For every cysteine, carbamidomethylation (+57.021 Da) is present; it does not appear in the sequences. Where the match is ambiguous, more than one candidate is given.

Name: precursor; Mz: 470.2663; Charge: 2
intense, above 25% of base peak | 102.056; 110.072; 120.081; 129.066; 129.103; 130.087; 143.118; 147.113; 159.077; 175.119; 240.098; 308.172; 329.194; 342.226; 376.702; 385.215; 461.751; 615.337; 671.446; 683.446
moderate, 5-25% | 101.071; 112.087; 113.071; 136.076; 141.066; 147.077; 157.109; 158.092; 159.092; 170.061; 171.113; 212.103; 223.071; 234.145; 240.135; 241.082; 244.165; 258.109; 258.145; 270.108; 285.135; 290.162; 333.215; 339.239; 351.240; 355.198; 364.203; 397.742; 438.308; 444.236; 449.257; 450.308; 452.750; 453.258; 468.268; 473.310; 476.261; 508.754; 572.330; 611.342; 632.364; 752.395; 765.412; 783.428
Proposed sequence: GLHFRPGR, probability 0.90
Mods: none
Precursor error: -1.9 ppm
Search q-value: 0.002
Cleavage: one end was not made by the enzyme
Residues whose order the peaks leave open: G1-L2, F4-R5, P6-G7
Annotated peaks: 175.119 y(1), 329.194 y(3), 632.364 y(5), 385.215 y(6)++, 171.113 b(2), 308.172 b(3), 611.342 b(5), 765.412 b(7), 157.109 y(1)-H2O, 158.092 y(1)-NH3, 468.268 y(4)-NH3, 615.337 y(5)-NH3, 752.395 y(6)-NH3, 376.702 y(6)-NH3++, 290.162 b(3)-H2O, 143.118 a(2), 461.751 parent-NH3++, 110.072 Imm-H, 112.087 Imm-R-NH3, 120.081 Imm-F

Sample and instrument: The protein sample was treated with trypsin for digestion. Acquisition was done on Q Exactive HF-X.